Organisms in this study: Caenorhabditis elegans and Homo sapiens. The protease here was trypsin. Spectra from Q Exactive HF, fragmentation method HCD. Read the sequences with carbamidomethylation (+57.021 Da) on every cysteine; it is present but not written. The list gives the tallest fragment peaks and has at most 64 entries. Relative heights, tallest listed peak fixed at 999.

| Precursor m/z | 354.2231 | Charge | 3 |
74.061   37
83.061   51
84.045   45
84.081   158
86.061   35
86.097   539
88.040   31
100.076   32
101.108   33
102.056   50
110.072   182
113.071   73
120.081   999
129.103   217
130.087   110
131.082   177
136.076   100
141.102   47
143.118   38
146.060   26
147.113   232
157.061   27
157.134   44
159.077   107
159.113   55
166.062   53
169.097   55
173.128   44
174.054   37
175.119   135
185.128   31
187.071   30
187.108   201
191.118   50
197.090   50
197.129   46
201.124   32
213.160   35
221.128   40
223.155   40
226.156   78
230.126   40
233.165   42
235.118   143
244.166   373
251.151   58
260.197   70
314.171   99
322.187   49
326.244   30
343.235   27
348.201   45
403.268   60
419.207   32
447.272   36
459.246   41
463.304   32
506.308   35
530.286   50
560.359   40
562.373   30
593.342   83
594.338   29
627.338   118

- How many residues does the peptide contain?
  Residue count: 10.

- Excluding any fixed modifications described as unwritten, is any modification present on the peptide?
  Modifications to report: none.

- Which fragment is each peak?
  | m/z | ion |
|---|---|
| 147.113 | y(1) |
| 74.061 | y(1)²⁺ |
| 244.166 | y(2) |
| 343.235 | y(3) |
| 403.268 | y(7)²⁺ |
| 159.077 | b(2) |
| 129.103 | y(1)-H2O |
| 130.087 | y(1)-NH3 |
| 226.156 | y(2)-H2O |
| 131.082 | a(2) |
| 326.244 | internal-LVI |
| 348.201 | internal-PHL |
| 447.272 | internal-PHLV |
| 463.304 | internal-HLVI |
| 560.359 | internal-PHLVI |
| 84.081 | immonium K-NH3 |
| 86.097 | immonium L/I |
| 101.108 | immonium K |
| 110.072 | immonium H |

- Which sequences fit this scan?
  #1 ASPHLVIVPK | 0.99

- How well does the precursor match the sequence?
  Against the calculated m/z of 354.2220, the error is +3.2 ppm.

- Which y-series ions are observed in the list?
  y1, y2, y3 and y7.

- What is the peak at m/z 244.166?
  The peak at m/z 244.166 belongs to y(2), i.e. the last 2 residues (PK), charge 1+.

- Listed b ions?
  b2.